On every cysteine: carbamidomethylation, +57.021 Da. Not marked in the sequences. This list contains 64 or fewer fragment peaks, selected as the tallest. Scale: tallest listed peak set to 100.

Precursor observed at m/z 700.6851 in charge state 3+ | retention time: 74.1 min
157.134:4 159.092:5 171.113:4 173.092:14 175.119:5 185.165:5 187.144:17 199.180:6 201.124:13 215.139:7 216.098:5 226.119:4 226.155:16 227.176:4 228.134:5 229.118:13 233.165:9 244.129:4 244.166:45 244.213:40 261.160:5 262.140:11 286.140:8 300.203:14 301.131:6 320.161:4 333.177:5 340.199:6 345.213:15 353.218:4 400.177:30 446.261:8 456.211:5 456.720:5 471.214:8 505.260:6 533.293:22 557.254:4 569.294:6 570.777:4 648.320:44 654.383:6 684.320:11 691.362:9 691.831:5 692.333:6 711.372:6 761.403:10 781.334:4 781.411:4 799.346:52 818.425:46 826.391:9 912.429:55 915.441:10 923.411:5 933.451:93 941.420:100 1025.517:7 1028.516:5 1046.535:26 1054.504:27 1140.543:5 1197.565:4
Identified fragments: 244.166 is y2, 345.213 is y3, 446.261 is y4, 533.293 is y5, 648.320 is y6, 761.403 is y7, 818.425 is y8, 933.451 is y9, 1046.535 is y10, 711.372 is b7, 826.391 is b8, 941.420 is b9, 471.214 is b9 2+, 1054.504 is b10, 226.155 is y2-H2O, 915.441 is y9-H2O, 1028.516 is y10-H2O, 923.411 is b9-H2O, 171.113 is int. GI, 199.180 is int. LL-CO, 201.124 is int. DL-CO, 227.176 is int. LL, 229.118 is int. DL, 244.129 is int. KD, 286.140 is int. LDG, 456.211 is int. PKDD, 569.294 is int. PKDDL, 684.320 is int. PKDDLD
Ranked matches:
#1 AAPKDDLDDLLDGIDSTTPK (confidence 99%)
Modifications: none
Chemical formula: C89H146N22O36
Monoisotopic mass: 2099.0270 Da
Precursor mass error: +3.1 ppm
Bonds covered: 12 of 19
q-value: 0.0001
Protein match: LIM zinc finger domain containing protein (EHI_022960, C4LUK9)
Neutral mass: 2099.033 Da
Order not shown by the fragments: A1-L7, P19-K20

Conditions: Species: Entamoeba histolytica HM-1:IMSS. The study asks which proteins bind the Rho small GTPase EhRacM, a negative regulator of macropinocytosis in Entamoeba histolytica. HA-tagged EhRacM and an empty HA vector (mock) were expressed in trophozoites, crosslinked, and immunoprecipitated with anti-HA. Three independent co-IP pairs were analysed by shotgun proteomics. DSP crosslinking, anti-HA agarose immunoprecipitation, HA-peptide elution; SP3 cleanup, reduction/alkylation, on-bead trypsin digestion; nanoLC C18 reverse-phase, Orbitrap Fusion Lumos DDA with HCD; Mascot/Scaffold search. The sample: strain: HM-1:IMSS; material: trophozoites; genotype: empty vector (pEhEx-HA mock); treatment: DSP crosslinking; medium: BIS medium; extract: anti-HA co-immunoprecipitation eluate. Digestion of the proteins employed trypsin. Recorded on Orbitrap Fusion Lumos.